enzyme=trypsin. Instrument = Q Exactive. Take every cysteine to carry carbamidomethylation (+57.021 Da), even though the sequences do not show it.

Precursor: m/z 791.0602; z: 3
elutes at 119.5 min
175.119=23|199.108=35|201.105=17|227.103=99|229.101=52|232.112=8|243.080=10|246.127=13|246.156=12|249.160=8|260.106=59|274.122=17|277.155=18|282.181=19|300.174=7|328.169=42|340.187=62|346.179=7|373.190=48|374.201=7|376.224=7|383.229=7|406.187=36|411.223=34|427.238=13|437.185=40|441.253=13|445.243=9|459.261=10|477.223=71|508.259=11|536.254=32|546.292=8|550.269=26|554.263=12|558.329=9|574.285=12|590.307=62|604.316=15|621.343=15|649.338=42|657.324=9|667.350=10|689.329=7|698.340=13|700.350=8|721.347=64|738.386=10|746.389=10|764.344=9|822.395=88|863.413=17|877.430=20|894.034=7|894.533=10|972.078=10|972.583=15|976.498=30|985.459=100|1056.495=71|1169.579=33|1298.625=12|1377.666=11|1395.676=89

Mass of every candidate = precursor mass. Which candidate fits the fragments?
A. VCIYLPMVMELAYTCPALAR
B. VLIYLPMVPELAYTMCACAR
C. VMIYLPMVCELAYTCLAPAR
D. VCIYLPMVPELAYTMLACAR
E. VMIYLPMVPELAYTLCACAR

D, VCIYLPMVPELAYTMLACAR. Number of matched b and y ions: 11 for A, 4 for B, 2 for C, 20 for D and 4 for E.

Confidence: 0.99
Peak identities:
175.119 → y1
199.108 → int PE-CO
201.105 → int PM-CO
227.103 → int PE
229.101 → int PM
232.112 → a2
246.127 → int CI-CO
246.156 → y2
249.160 → int IY-CO
260.106 → b2
274.122 → int CI
277.155 → int IY
328.169 → int PMV
340.187 → int PEL
346.179 → int TML
373.190 → b3
406.187 → y3
411.223 → int PELA
437.185 → int CIY
441.253 → int LPMV
477.223 → y4
508.259 → a4
536.254 → b4
550.269 → int CIYL
554.263 → int PMVPE
574.285 → int PELAY
590.307 → y5
621.343 → a5
649.338 → b5
667.350 → int PMVPEL
689.329 → y12-H2O^2
698.340 → y12^2
721.347 → y6
746.389 → b6
822.395 → y7
877.430 → b7
976.498 → b8
985.459 → y8
1056.495 → y9
1169.579 → y10
1298.625 → y11
1377.666 → y12-H2O
1395.676 → y12